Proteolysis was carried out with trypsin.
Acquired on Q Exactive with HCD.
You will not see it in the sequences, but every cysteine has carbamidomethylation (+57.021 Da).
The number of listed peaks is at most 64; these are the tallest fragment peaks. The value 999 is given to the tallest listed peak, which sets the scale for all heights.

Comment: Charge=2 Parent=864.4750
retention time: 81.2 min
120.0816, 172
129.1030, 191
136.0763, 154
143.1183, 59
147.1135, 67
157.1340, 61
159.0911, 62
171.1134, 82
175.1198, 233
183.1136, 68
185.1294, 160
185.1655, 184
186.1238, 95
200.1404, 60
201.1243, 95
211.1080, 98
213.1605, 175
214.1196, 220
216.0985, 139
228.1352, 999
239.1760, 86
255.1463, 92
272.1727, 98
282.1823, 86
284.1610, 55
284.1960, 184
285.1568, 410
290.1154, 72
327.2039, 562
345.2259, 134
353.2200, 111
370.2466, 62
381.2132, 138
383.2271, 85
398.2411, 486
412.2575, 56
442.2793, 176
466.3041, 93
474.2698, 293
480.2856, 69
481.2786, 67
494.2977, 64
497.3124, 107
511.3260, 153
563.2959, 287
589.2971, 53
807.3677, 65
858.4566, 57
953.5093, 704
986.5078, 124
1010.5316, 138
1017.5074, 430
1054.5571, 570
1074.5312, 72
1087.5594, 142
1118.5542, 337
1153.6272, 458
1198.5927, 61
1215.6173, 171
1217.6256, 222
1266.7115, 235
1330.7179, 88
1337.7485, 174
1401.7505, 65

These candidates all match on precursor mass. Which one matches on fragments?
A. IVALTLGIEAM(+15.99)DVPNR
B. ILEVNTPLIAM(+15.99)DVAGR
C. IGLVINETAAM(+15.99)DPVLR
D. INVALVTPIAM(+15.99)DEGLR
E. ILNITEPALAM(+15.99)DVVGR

Answer D: INVALVTPIAM(+15.99)DEGLR.

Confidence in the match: 0.99
Fragment ions:
y1 +R 175.1198
y3 +GL 345.2259
y4 +E 474.2698
y5 +D 589.2971
y7 +AM(+15.99) 807.3677
y9 +PI 1017.5074
y10 +T 1118.5542
y11 +V 1217.6256
y12 +L 1330.7179
y13 +A 1401.7505
b2 +IN 228.1352
b3 +V 327.2039
b4 +A 398.2411
b5 +L 511.3260
y9-64 953.5093
y10-64 1054.5571
y11-64 1153.6272
y12-64 1266.7115
y13-64 1337.7485
b2-17 211.1080
b4-17 381.2132
b5-17 494.2977
a2 200.1404
a4 370.2466
int(PIA) 282.1823
int(VAL) 284.1960
int(NVA) 285.1568
Another precursor seems to contribute: VISTIQTGATWEPLGR [z=2] - b2 213.1605, y4 442.2793, y9 986.5078, y10 1087.5594, y11 1215.6173